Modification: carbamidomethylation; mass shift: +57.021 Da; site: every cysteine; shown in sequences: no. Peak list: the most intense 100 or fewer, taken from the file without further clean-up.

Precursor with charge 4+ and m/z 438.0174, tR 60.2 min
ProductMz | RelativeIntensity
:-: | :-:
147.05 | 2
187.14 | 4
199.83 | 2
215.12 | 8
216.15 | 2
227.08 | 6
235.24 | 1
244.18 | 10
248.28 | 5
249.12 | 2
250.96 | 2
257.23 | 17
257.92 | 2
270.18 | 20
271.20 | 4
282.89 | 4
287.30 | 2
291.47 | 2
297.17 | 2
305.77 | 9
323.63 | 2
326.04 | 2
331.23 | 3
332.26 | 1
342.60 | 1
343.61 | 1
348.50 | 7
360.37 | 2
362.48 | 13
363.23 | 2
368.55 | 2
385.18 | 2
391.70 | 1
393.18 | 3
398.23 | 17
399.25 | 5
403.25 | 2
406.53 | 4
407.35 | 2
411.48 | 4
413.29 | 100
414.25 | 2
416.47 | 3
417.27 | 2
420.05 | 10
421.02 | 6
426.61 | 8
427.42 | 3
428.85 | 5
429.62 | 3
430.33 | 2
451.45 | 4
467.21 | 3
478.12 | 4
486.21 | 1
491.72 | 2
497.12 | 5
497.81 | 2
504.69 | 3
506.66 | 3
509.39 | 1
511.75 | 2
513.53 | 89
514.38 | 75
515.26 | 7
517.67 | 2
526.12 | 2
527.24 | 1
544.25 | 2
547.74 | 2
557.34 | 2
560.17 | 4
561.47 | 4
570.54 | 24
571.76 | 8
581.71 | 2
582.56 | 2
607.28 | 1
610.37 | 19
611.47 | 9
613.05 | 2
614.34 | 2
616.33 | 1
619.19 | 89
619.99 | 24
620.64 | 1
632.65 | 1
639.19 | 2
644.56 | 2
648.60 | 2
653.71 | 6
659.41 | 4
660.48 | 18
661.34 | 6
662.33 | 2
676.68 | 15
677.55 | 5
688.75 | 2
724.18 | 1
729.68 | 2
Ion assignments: 244.18 y2, 513.53 y9++, 570.54 y10++, 619.19 y11++, 676.68 y12++, 270.18 b2, 398.23 b3, 257.23 b4++, 610.37 b5, 305.77 b5++, 362.48 b6++, 413.29 y11+++ or y7++, 399.25 b3 isotope, 611.47 b5 isotope
Putative peptide: RLQDPLAELVKIEPK
Confidence in the match: very strong
Other candidates: none in contention
Elemental formula: C79H137N21O23; Monoisotopic mass: 1748.0196 Da; Mass error: +11.9 ppm; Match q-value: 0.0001

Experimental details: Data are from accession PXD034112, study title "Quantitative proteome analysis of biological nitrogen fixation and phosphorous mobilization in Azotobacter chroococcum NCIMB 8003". Conditions of this sample: organism: Azotobacter chroococcum; strain: NCIMB 8003; material: cells. The proteins were cleaved with trypsin. For these measurements the instrument was Orbitrap Fusion and fragmentation was done by CID. Fragments were measured at unit resolution, so match them within 0.5 m/z.